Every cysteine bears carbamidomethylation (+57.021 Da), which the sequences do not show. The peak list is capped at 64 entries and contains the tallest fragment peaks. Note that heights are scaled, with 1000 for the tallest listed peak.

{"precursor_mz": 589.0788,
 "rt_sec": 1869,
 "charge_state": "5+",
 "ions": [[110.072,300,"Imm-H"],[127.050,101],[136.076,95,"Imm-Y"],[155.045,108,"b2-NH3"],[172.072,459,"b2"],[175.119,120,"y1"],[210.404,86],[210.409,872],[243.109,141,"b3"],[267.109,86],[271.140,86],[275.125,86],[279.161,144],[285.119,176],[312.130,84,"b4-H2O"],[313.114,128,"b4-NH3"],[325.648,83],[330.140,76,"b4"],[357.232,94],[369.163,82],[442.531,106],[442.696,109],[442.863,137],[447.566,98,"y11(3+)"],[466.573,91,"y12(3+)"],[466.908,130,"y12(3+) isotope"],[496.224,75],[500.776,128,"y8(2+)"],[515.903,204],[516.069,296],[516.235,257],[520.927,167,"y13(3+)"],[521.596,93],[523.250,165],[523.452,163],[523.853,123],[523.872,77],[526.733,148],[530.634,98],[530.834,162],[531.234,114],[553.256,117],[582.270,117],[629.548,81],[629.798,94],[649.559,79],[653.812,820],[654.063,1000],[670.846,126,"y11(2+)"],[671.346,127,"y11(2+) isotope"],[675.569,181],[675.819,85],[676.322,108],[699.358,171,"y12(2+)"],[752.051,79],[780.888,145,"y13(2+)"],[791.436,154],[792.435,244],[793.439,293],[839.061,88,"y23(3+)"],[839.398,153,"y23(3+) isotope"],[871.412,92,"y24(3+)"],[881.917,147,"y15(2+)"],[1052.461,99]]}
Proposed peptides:
- GNASPGAATHDSLSDYGPQDSRPTPMRR (probable, 90%)
Molecular formula: C120H189N41O44S
Calculated mass: 2940.3533 Da
Precursor mass error: +1.5 ppm
Share of listed intensity explained: 29%
Bond coverage: 10 of 27
Precursor neutral mass: 2940.358 Da
Order not shown by the fragments: G1-N2, G6-L13, S14-D15, P18-D20, S21-R27

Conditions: Taxonomy: Homo sapiens. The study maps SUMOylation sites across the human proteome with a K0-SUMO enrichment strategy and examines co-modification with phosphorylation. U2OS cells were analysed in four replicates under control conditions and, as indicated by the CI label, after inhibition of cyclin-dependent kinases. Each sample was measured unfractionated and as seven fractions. Sample conditions: strain: U2OS; material: cells; extract: SUMO-modified peptides enriched; method: Q Exactive HF, fractionated; fraction: fraction 4. The peptides come from proteins digested with trypsin. Peptide fragmentation: HCD.